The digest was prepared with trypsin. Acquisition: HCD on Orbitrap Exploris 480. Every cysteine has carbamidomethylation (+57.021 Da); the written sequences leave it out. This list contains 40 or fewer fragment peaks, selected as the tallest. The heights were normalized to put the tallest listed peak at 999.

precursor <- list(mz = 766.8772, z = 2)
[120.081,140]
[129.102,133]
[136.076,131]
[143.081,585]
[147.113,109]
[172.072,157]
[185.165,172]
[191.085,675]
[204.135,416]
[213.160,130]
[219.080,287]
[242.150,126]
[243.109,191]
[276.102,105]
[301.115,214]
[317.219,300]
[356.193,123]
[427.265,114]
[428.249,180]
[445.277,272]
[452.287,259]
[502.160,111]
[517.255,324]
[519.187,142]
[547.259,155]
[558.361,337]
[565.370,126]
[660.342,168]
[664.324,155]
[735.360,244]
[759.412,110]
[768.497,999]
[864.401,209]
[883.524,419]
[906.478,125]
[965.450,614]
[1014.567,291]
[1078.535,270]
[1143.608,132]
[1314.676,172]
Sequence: SMGNEMDPILQIGK
Posterior probability: 0.99
Modified residues: none | Molecular formula: C64H109N17O22S2 | Calculated monoisotopic mass: 1531.7375 Da | Intensity explained: 61% | Cleavages seen: 11 of 13 | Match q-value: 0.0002 | Measured neutral mass: 1531.740 Da
Fragment assignments:
y7	768.497
a2	191.085
y8	883.524
y2	204.135
y5	558.361
y3	317.219
y9	1014.567
b2	219.080
y4	445.277
int. PILQ	452.287
int. GNE	301.115
y4-NH3	428.249
y12	1314.676
int. GN	172.072
b5	519.187
y1-H2O	129.102
y10	1143.608
int. PILQI	565.370
int. LQ	242.150
y4-H2O	427.265
b5-NH3	502.160
y1	147.113
b3	276.102
Apparently also in the isolation window: VLNQLTEAFPNMR, charge 2, m/z 766.90; its peaks: b2 213.160, y4 517.255, y5 664.324, y6 735.360, y7 864.401, y8 965.450, y9 1078.535